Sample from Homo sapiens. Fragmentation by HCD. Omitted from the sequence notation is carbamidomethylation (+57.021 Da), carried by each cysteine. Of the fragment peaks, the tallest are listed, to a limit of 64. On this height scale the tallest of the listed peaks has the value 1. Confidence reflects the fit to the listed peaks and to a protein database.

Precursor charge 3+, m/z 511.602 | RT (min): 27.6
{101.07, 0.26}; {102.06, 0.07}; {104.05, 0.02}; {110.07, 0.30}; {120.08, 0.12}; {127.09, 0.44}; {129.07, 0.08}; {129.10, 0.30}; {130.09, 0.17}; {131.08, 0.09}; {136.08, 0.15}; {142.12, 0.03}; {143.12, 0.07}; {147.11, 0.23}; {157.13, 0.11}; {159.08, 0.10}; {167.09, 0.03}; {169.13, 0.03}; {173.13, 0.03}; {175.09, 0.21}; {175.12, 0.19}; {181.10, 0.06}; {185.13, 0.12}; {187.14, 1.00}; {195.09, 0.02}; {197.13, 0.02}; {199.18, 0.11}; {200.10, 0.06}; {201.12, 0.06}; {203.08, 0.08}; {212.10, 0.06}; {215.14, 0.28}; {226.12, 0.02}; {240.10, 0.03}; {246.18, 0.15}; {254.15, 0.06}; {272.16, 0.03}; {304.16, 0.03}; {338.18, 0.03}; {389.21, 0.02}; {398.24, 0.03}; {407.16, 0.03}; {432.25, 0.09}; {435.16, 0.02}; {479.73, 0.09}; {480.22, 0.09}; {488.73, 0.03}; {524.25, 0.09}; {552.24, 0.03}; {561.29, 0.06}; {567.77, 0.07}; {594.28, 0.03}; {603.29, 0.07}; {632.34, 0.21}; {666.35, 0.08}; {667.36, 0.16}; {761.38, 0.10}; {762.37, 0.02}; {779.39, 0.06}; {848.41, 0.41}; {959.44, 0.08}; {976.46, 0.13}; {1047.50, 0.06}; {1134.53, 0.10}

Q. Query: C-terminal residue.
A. Arginine, R.

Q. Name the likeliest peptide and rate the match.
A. TLLASAQSEAEKER
Chance of being right: 99%

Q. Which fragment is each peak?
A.
- 101.07: imm Q
- 102.06: imm E
- 131.08: int AS-CO
- 157.13: int LA-CO
- 159.08: int AS
- 175.12: y1+
- 185.13: int LA
- 187.14: a2+
- 197.13: b2-H2O+
- 200.10: int AQ
- 215.14: b2+
- 254.15: int LAS-H2O
- 272.16: int LAS
- 304.16: y2+
- 432.25: y3+
- 479.73: y8-H2O++
- 480.22: y8-NH3++
- 488.73: y8++
- 524.25: y9++
- 561.29: y4+
- 567.77: y10++
- 594.28: y11-H2O++
- 603.29: y11++
- 632.34: y5+
- 761.38: y6+
- 848.41: y7+
- 959.44: y8-NH3+
- 976.46: y8+
- 1047.50: y9+
- 1134.53: y10+

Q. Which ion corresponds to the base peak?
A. m/z 187.14 is identified as a2+, representing the first 2 residues (TL), charge 1+, minus CO.

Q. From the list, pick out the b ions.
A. b2.

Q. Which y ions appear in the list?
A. y1, y2, y3, y4, y5, y6, y7, y8, y9, y10 and y11.

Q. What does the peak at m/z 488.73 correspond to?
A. The identity of the m/z 488.73 peak is y8++: the last 8 residues (QSEAEKER), charge 2+.